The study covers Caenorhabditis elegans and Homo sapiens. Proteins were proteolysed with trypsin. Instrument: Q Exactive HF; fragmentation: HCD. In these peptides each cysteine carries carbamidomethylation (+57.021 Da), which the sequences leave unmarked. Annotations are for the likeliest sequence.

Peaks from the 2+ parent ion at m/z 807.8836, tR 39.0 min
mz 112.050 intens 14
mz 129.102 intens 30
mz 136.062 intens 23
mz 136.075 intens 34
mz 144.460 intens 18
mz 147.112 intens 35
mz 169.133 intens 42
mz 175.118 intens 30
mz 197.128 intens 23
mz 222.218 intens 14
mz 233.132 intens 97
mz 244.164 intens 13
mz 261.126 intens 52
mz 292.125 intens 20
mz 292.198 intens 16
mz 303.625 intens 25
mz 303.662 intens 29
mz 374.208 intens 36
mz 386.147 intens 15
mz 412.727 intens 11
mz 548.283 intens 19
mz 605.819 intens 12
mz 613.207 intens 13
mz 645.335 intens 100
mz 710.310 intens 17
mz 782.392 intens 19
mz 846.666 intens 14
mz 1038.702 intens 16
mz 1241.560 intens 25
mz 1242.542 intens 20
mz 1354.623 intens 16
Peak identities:
147.112: y1
548.283: y4
645.335: y5
782.392: y6
1241.560: y10
1354.623: y11
261.126: b2
374.208: b3
129.102: y1-18
197.128: b2-64
233.132: a2
386.147: PCQ internal
Likeliest peptide: M(ox)LLDSEQHPCQLK (prob. 0.99)
PTMs: oxidation on M1 | Elemental formula: C67H111N19O23S2 | Mass error: -0.9 ppm | Backbone bonds with an ion: 6 of 12 | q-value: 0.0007